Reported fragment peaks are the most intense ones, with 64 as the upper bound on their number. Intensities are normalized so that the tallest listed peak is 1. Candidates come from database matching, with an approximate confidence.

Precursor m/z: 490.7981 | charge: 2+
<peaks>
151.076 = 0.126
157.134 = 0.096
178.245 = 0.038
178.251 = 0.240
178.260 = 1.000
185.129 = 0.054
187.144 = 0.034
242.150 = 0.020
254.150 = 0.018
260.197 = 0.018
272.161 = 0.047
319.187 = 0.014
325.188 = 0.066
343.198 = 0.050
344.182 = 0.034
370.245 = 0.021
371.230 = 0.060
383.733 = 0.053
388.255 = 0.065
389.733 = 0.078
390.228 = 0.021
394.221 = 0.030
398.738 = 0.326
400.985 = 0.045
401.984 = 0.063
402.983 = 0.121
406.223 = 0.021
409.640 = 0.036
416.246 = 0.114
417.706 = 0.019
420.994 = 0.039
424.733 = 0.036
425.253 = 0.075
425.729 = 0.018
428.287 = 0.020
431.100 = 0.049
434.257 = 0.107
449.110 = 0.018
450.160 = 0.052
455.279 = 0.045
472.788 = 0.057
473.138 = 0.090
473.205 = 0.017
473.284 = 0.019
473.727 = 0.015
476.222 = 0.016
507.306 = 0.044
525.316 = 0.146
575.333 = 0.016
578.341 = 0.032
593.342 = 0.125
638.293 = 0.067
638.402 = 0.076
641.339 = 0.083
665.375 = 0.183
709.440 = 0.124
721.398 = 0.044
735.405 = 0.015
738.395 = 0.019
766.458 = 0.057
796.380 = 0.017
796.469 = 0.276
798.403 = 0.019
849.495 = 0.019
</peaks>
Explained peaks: a2 (157.134), b2 (185.129), b3-H2O (254.150), y2 (260.197), b3 (272.161), b4-H2O (325.188), b4 (343.198), y3-H2O (370.245), y3-NH3 (371.230), y3 (388.255), y7-H2O++ (389.733), y7-NH3++ (390.228), HQK internal (394.221), y7++ (398.738), b8-H2O++ (416.246), b8++ (425.253), y8++ (455.279), y4-H2O (507.306), y4 (525.316), b6-H2O (575.333), b6 (593.342), y5 (638.402), y6 (709.440), b7 (721.398), y7 (796.469), b8 (849.495)
Top candidate: ALSAIHQKL
Match confidence: 99%
Chemical formula: C44H77N13O12
Calculated monoisotopic mass: 979.5815 Da
Matched intensity: 41%
From protein: Exocyst complex component 2 (EXOC2, Q96KP1)
Location: 218-226
Protein's organism: Homo sapiens
Observed mass: 979.582 Da
Order not shown by the fragments: none

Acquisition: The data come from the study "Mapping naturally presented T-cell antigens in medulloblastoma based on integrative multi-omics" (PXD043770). Sampled organism(s): Homo sapiens. Recorded for this sample: material: brain tumor tissue; clinical group: medulloblastoma; extract: HLA class I immunoprecipitation (W6/32). Which protease was used? None; the peptides were measured undigested. Which instrument and fragmentation? Orbitrap Fusion Lumos and CID.